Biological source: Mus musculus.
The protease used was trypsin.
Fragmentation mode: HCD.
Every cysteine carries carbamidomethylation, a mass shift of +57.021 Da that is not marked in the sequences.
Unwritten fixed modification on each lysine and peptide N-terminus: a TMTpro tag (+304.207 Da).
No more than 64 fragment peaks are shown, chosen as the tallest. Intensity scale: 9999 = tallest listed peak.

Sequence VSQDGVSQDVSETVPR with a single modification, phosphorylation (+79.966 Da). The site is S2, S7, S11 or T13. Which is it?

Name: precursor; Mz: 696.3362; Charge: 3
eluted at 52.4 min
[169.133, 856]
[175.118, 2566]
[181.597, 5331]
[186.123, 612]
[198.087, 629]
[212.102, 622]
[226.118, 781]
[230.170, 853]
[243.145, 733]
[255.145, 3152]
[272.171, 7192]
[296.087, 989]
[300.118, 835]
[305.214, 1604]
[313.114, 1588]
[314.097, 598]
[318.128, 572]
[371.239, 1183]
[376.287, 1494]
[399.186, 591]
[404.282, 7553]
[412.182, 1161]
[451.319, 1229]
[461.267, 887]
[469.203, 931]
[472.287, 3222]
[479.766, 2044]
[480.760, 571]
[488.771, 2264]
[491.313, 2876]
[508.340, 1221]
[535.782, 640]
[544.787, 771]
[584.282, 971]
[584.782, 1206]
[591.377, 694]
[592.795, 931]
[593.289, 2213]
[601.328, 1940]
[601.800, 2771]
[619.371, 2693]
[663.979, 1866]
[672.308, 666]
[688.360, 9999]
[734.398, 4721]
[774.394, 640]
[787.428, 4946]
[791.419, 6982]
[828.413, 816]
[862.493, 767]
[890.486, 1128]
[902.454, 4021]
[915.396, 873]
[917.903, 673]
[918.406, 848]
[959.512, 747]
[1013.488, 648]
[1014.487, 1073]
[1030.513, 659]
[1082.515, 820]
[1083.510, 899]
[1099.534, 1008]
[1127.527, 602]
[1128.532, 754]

The peptide is VSQDGVS(+79.97)QDVSETVPR, with the modification on S7. The fragment evidence, y6+ at 688.360, y7+ at 787.428 and y8+ at 902.454, agrees with S7 but not with S11. Supporting ion data: b2+ at 491.313, b4+ at 734.398 and b5+ at 791.419. Fit: S7, not S2. Agreement with y6+ at 688.360, y7+ at 787.428 and y8+ at 902.454 is found for S7 but not for T13.

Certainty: 99%
Assigned peaks: {"y1+": 175.118, "y3++": 186.123, "y2-NH3+": 255.145, "y2+": 272.171, "SET-H2O internal": 300.118, "tag ion": 305.214, "SET internal": 318.128, "y3+": 371.239, "a1+": 376.287, "b1+": 404.282, "y4+": 472.287, "b2+": 491.313, "a3+": 591.377, "y5+": 601.328, "b3+": 619.371, "y6+": 688.360, "b4+": 734.398, "b5-NH3+": 774.394, "y7+": 787.428, "b5+": 791.419, "a6+": 862.493, "b6+": 890.486, "y8+": 902.454, "b7-H3PO4+": 959.512, "y9-NH3+": 1013.488, "y9+": 1030.513, "y10-H3PO4+": 1099.534}